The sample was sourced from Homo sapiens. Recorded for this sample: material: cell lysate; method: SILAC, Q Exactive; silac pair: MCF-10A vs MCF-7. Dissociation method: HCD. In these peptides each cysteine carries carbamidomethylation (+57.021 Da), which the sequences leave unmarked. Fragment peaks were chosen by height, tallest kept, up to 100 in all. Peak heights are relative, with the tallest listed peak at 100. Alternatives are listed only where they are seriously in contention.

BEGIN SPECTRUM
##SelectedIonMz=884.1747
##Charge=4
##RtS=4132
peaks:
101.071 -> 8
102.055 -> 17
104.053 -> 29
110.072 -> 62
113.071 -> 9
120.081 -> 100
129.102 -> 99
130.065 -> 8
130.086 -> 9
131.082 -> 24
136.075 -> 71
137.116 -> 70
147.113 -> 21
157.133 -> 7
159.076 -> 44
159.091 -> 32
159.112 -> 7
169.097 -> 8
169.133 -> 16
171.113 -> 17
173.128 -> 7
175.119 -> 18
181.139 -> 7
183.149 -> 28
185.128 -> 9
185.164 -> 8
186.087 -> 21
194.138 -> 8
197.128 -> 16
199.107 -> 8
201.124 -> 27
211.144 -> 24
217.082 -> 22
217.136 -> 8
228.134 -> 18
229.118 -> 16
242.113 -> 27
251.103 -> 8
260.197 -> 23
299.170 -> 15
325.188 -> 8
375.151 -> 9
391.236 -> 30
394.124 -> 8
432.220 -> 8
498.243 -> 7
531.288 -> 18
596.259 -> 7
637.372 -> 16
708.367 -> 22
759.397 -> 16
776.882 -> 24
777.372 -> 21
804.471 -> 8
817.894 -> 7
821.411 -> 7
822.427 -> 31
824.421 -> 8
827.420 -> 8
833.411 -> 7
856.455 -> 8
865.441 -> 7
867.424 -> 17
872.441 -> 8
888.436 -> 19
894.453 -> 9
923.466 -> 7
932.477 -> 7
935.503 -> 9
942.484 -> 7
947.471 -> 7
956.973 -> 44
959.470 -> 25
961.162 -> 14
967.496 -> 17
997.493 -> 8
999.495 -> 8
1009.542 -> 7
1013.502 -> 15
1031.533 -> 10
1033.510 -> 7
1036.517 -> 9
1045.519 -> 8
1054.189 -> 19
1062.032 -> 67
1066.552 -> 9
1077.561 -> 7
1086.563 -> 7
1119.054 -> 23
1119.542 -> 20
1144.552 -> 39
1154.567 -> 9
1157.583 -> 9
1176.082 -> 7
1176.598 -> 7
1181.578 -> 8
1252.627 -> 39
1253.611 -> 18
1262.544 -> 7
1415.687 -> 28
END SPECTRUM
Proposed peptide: ASTDYDLSDKSIN[+0.9840]PLGGFVHYGEVTNDFVMLK (prob. 85%); else ASTDYDLSDKSINPLGGFVHYGEVTNDFVMLK via the M+1 peak (prob. 10%)
Precursor error: -0.3 ppm
Bonds covered: 20 of 31
Interpreted peaks (best match): 147.113: y1; 260.197: y2; 391.236: y3; 637.372: y5; 967.496: y8; 1066.552: y9; 1252.627: y11; 1415.687: y12; 776.882: y13(2+); 956.973: y17(2+); 1013.502: y18(2+); 1062.032: y19(2+); 708.367: y19(3+); 1119.542: y20(2+); 1176.082: y21(2+); 894.453: y24(3+); 923.466: y25(3+); 961.162: y26(3+); 999.495: y27(3+); 159.076: b2; 375.151: b4; 129.102: y1-H2O; 130.086: y1-NH3; 817.894: y14-NH3(2+); 242.113: b3-H2O; 131.082: a2; 171.113: LG internal; 173.128: LS-CO internal; 183.149: PL-CO internal; 201.124: LS internal; 211.144: PL internal; 217.082: TD internal; 228.134: LGG internal; 229.118: DL internal; 325.188: PLGG internal; 394.124: DYD internal; 102.055: imm. E; 104.053: imm. M; 110.072: imm. H; 120.081: imm. F; 136.075: imm. Y